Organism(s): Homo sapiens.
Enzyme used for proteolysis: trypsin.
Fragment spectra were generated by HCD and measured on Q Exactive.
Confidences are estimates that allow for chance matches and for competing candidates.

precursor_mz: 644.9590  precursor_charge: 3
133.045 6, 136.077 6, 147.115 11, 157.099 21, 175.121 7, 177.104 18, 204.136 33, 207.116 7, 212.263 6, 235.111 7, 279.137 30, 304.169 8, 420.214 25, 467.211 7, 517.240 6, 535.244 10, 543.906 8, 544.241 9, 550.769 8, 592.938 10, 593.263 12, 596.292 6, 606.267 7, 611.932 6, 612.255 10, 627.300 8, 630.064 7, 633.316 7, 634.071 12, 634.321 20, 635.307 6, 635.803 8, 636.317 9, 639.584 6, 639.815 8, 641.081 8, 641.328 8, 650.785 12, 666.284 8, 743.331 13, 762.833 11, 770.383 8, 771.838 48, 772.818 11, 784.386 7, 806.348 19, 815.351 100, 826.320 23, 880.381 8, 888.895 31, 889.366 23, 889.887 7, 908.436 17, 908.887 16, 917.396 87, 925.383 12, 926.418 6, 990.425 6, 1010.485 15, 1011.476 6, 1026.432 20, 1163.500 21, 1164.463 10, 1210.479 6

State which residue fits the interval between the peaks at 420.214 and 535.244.
The gap comes to 115.030. The residue that fits is aspartate (D), residue mass 115.027.

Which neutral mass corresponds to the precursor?
Applying (m/z − 1.00728) × 3 yields 1931.855 Da.

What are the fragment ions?
133.045 Imm-C(cam)
147.115 y1
157.099 b2
204.136 y2
207.116 internal FS-CO
235.111 internal FS
304.169 b3
420.214 y4
517.240 y5-H2O
535.244 y5
543.906 y15+++
544.241 y15+++ 13C
611.932 y17+++
633.316 b7
650.785 y11++
666.284 y6
743.331 y13++
762.833 y14-H2O++
771.838 y14++
806.348 y15-H2O++
815.351 y15++
826.320 y7
880.381 y16-NH3++
888.895 y16++
908.887 y17-NH3++
917.396 y17++
925.383 y8
1026.432 y9
1163.500 y10

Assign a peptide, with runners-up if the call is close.
VGFSGGQHHTVC[+57.0215]MDSEGK
Match confidence: 0.99